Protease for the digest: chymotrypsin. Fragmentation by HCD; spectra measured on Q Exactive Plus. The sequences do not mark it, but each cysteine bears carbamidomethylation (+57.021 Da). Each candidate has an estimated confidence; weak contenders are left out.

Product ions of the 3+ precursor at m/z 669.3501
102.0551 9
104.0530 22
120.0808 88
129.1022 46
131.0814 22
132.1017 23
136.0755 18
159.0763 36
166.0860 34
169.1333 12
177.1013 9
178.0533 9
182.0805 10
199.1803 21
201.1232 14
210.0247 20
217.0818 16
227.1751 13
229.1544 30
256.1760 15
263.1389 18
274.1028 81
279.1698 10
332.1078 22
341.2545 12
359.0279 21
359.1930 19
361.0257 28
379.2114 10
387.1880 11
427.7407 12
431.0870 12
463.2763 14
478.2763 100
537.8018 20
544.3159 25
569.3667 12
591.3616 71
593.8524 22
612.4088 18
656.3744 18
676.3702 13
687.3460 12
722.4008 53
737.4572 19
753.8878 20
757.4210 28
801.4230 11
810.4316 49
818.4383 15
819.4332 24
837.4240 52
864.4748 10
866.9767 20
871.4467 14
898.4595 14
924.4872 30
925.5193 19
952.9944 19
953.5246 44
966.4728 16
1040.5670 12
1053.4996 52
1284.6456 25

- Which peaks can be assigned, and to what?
  y4 (478.2763), immonium F (120.0808), b3 (274.1028), y5 (591.3616), y6 (722.4008), y7 (837.4240), y9 (1053.4996), y14++ (810.4316), b2 (159.0763), y1 (166.0860), y16++ (924.4872), b7 (757.4210), b12 (1284.6456), int(SED) (332.1078), a2 (131.0814), immonium M (104.0530), int(IL-CO) (199.1803), y13++ (753.8878), y15++ (866.9767), a4 (359.1930), y17++ (952.9944), b6 (656.3744), int(SE) (217.0818), y8 (966.4728), int(RV) (256.1760), b16++ (871.4467), int(IL) (227.1751), b8++ (427.7407), b10 (1040.5670), y14-H2O++ (801.4230), b4 (387.1880), b7++ (379.2114), immonium E (102.0551)

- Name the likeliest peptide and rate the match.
  TGDILRTPVSEDMLGRVF (very strong)

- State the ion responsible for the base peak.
  The signal at m/z 478.2763 is annotated y4: the last 4 residues (GRVF), charge 1+.